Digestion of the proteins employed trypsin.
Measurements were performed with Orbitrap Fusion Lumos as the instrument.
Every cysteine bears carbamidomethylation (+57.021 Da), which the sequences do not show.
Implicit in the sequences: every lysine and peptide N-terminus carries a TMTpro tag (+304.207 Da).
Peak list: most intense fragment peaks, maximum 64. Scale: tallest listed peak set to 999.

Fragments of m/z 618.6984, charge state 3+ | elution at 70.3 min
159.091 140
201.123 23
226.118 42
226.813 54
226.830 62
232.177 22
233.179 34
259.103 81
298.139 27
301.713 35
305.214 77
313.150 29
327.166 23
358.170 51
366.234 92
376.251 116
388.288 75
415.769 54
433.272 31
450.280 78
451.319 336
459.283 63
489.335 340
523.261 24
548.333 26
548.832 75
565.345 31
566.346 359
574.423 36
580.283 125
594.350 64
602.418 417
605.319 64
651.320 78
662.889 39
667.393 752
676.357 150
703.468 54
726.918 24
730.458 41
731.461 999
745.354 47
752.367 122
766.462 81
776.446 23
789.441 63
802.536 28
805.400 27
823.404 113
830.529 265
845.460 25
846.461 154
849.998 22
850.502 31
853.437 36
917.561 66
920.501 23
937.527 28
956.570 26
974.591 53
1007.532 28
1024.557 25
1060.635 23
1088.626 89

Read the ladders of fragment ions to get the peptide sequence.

For the precursor at m/z 618.6984 in charge state 3+, the neutral mass is 1853.073 Da.

Reading from the C-terminal end, the y series starts at water plus a proton (19.018):
y1 451.319: +432.301 = K(+304.21)
y2 566.346: +115.027 = D
y3 667.393: +101.047 = T
y4 766.462: +99.069 = V
y6 937.527: +171.065 = possibly G + N (order not shown)
y7 1024.557: +87.030 = S
The last y ion falls 829.52 short of MH+, which corresponds to a stretch that the mass alone does not identify

b fragments, read from the N-terminus, starting with one proton (1.007):
b1 376.251: +375.244 = A with the terminal +304.21
b2 489.335: +113.084 = L/I
b3 602.418: +113.083 = L/I
b4 731.461: +129.043 = E
b5 830.529: +99.068 = V
b6 917.561: +87.032 = S
b7 974.591: +57.030 = G
b8 1088.626: +114.035 = N

Record: peptide ALLEVSGNVTDK, matched; mass 1853.076 Da, calculated. The steps do not tell L from I, so the letters chosen there are not shown by the ladders.

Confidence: 99%
Explained peaks: y1 = 451.319, y2 = 566.346, y3 = 667.393, y4 = 766.462, y6 = 937.527, y7 = 1024.557, b1 = 376.251, b2 = 489.335, b3 = 602.418, b4 = 731.461, b5 = 830.529, b6 = 917.561, b7 = 974.591, b8 = 1088.626, y2-H2O = 548.333, y6-NH3 = 920.501, y7-NH3 = 1007.532, b7-H2O = 956.570, a3 = 574.423, a4 = 703.468, a5 = 802.536, a8 = 1060.635, internal VT = 201.123, internal SGN = 259.103, internal VSGN = 358.170, intact tag = 305.214